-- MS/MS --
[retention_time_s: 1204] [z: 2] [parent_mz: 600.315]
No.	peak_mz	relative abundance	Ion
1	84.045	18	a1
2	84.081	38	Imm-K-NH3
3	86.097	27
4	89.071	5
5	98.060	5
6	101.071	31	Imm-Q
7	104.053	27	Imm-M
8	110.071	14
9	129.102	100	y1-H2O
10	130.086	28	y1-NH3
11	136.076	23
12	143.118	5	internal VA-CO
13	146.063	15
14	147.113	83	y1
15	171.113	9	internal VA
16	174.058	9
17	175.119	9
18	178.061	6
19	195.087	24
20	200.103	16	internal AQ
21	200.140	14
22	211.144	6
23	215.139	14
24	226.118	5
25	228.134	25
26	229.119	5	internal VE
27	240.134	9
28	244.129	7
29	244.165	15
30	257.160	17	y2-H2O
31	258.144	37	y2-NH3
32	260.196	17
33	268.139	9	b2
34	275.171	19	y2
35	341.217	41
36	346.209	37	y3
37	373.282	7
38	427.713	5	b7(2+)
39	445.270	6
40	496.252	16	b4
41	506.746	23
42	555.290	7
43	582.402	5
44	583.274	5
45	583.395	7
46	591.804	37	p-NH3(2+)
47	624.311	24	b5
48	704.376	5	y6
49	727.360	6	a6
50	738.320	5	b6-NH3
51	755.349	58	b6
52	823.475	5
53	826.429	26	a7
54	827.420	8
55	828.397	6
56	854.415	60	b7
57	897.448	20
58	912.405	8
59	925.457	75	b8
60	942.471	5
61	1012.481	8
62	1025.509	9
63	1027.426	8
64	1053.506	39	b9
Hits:
1) [-17.0265]-QRVEQMVAQK 99%
Molecular formula: C50H86N16O16S
Theoretical neutral mass: 1198.6128 Da
Bonds covered: 7 of 9
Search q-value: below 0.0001
Source protein: ATP synthase subunit b (NEZAVI_LOCUS11352, A0A9P0HHE3)
Position in protein: 202-211
Protein's organism: Nezara viridula
Precursor neutral mass: 1198.615 Da
Order not fixed by the main ion series: Q1-R2, V3-E4

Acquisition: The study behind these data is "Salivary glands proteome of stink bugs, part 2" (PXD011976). The biological material was derived from Nezara viridula. The sample was digested using trypsin. Measured on Q Exactive Plus.